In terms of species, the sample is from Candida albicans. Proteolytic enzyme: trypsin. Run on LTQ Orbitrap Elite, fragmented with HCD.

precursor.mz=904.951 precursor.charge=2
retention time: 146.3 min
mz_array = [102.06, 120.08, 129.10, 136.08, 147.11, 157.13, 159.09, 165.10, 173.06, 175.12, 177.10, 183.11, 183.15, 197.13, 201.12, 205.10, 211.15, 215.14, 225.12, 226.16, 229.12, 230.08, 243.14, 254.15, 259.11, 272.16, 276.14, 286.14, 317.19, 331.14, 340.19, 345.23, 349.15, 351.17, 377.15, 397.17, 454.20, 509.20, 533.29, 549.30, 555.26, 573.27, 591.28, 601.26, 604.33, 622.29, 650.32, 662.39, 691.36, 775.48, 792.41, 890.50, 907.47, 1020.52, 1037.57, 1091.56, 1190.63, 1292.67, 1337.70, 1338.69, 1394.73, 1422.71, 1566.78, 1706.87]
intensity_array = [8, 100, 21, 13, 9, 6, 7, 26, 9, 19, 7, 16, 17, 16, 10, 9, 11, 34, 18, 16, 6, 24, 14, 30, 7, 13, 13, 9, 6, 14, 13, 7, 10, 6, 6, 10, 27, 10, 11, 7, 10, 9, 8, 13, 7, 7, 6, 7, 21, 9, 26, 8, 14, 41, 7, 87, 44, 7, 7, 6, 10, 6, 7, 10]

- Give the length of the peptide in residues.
  Residue count: 18.

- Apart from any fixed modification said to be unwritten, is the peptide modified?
  None.

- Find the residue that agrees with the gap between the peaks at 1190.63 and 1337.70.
  A gap of 147.07 fits phenylalanine (F), residue mass 147.07.

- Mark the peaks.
  - immonium F, 120.08
- y11+, 1091.56
- y12+, 1190.63
- y10+, 1020.52
- a2+, 215.14
- b5-H2O+, 454.20
- y8+, 792.41
- int GDG, 230.08
- y7+, 691.36
- y1+, 175.12
- b2-H2O+, 225.12
- b2+, 243.14
- a3+, 272.16
- b6-H2O+, 601.26
- y5+, 533.29
- b4-H2O+, 397.17
- int DL-CO, 201.12
- y14+, 1394.73
- int LGD, 286.14
- int GD, 173.06
- int GF, 205.10
- a1+, 102.06
- y6+, 604.33
- y3+, 345.23
- int GF-CO, 177.10
- y16+, 1566.78
- y13+, 1337.70
- int GDGF, 377.15
- int DL, 229.12

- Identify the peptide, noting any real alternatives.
  - ELGDGFVADLTSAGMGLR (firm)

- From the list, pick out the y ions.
  y1, y3, y5, y6, y7, y8, y10, y11, y12, y13, y14 and y16.

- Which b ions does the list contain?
  b2.

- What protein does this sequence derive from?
  Thioredoxin peroxidase (AHP1, Q5AF44), residues 120 to 137.